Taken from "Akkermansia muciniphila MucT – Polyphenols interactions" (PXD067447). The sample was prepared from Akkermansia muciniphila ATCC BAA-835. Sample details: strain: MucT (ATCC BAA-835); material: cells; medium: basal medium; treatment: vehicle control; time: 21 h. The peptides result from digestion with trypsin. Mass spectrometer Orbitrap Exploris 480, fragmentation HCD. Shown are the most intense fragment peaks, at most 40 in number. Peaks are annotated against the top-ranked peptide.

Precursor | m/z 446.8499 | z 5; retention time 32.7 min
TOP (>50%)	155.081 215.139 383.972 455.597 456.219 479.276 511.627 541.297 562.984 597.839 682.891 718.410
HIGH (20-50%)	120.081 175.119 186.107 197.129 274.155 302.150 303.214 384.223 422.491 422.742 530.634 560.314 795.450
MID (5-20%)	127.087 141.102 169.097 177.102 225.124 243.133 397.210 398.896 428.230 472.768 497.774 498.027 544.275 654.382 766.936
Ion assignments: 175.119 -> y1, 303.214 -> y2, 560.314 -> y5, 472.768 -> y8^2+, 541.297 -> y9^2+, 597.839 -> y10^2+, 398.896 -> y10^3+, 654.382 -> y11^2+, 682.891 -> y12^2+, 455.597 -> y12^3+, 718.410 -> y13^2+, 479.276 -> y13^3+, 766.936 -> y14^2+, 511.627 -> y14^3+, 795.450 -> y15^2+, 530.634 -> y15^3+, 562.984 -> y16^3+, 243.133 -> b2, 397.210 -> b4, 544.275 -> b5, 225.124 -> b2-H2O, 215.139 -> a2, 127.087 -> int PG-CO, 141.102 -> int PA-CO, 155.081 -> int PG, 169.097 -> int PA, 302.150 -> int PGF, 120.081 -> immonium F
Candidate peptides:
* ELPGFPGPAGLIHRLDGAEKR | near certain
Elemental formula: C100H160N30O28
Monoisotopic mass: 2229.2018 Da
Intensity explained: 73%
Protein: Uncharacterized protein (Amuc_1065, B2UR06)
Location: 36-56
Organism: Akkermansia muciniphila
Precursor neutral mass: 2229.213 Da
Residues whose order the peaks leave open: E1-L2, P3-G4, R14-D16, G17-E19